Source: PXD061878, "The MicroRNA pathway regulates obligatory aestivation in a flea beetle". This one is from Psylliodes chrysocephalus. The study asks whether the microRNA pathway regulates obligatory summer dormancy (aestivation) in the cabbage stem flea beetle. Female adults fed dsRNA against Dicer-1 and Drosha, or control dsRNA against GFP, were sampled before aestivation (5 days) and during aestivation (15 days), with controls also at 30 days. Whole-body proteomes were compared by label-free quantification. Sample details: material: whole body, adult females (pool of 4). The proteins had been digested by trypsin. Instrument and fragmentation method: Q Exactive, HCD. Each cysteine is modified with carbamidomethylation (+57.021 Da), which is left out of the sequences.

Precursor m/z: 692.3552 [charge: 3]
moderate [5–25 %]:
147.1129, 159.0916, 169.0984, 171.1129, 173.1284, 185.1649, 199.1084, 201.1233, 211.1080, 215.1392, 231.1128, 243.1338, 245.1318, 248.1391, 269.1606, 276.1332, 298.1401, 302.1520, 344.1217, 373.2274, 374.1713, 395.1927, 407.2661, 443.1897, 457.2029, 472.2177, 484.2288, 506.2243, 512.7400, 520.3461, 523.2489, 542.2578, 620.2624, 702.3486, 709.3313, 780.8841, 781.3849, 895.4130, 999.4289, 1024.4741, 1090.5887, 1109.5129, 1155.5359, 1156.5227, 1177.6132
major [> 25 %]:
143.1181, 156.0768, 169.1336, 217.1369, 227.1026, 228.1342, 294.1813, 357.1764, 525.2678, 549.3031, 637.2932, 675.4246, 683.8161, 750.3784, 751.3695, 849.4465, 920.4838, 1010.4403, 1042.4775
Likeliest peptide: VQEPAPEFSGIAVINNDFK 0.99
Modified residues: none | Molecular formula: C94H143N23O30 | Precursor error: +3.2 ppm | Precursor neutral mass: 2074.044 Da
Marked peaks:
- 147.1129: y1
- 294.1813: y2
- 523.2489: y4
- 637.2932: y5
- 750.3784: y6
- 849.4465: y7
- 920.4838: y8
- 1090.5887: y10
- 1177.6132: y11
- 228.1342: b2
- 357.1764: b3
- 525.2678: b5
- 751.3695: b7
- 1042.4775: b10
- 506.2243: y4-17
- 620.2624: y5-17
- 211.1080: b2-17
- 1024.4741: b10-18
- 143.1181: int(GI-28)
- 169.0984: int(PA)
- 171.1129: int(GI)
- 199.1084: int(EP-28)
- 227.1026: int(EP)
- 298.1401: int(EPA)
- 344.1217: int(NND)
- 374.1713: int(PEF)
- 395.1927: int(EPAP)
- 457.2029: int(INND)
- 542.2578: int(PAPEF)